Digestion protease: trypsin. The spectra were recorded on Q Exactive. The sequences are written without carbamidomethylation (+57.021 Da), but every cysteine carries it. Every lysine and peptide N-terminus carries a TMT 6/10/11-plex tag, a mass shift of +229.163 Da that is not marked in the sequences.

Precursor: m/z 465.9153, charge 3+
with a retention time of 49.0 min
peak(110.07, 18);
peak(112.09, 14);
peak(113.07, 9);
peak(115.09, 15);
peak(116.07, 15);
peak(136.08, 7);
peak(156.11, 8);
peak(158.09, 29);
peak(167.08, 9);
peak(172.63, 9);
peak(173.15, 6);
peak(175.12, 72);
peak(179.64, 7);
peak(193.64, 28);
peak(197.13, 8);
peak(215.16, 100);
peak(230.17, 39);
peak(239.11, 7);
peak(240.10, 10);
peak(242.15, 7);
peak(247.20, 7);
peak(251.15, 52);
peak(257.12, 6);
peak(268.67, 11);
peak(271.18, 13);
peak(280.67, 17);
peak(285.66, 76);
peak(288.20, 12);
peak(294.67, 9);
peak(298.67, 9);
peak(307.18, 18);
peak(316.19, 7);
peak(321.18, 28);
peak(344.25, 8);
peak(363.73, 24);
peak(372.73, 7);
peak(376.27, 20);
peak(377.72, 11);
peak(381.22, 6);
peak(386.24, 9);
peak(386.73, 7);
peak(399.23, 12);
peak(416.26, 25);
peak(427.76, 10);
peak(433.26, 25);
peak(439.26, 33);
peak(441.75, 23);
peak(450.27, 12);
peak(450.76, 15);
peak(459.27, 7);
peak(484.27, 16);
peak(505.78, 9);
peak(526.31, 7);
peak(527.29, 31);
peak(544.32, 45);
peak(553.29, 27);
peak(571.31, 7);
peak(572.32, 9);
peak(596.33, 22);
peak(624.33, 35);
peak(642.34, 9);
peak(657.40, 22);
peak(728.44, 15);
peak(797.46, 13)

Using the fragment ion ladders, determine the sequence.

The precursor appears at m/z 465.9153 with charge 3+; its neutral mass is 1394.724 Da.

y series, read from the C-terminus, beginning at water plus a proton (19.018):
y1 175.12: +156.10 = R
y2 288.20: +113.08 = L/I
y3 416.26: +128.06 = Q
y4 544.32: +128.06 = Q
y5 657.40: +113.08 = L/I
y6 728.44: +71.04 = A
Gap from the last y ion to MH+: 667.29 = an unresolved gap

Putting the steps together: <gap 667.29>ALQQLR. This is not a full sequence. Each L may be isoleucine.

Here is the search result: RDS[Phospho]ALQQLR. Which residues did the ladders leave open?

- [TMT6plex]-RDS[Phospho]: calculated 667.289, observed 667.29
Its calculated mass is 1394.723 Da, and the precursor gives 1394.724.

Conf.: very high
Marked peaks:
| m/z | ion |
|---|---|
| 175.12 | y1 |
| 288.20 | y2 |
| 416.26 | y3 |
| 544.32 | y4 |
| 657.40 | y5 |
| 728.44 | y6 |
| 193.64 | b1^2+ |
| 251.15 | b2^2+ |
| 158.09 | y1-17 |
| 271.18 | y2-17 |
| 399.23 | y3-17 |
| 526.31 | y4-18 |
| 527.29 | y4-17 |
| 797.46 | y7-98 |
| 484.27 | b2-17 |
| 285.66 | b3-98^2+ |
| 321.18 | b4-98^2+ |
| 377.72 | b5-98^2+ |
| 441.75 | b6-98^2+ |
| 505.78 | b7-98^2+ |
| 433.26 | prec-98^3+ |
| 242.15 | int(LQ) |
| 257.12 | int(QQ) |
| 112.09 | immonium R-17 |
| 230.17 | intact tag |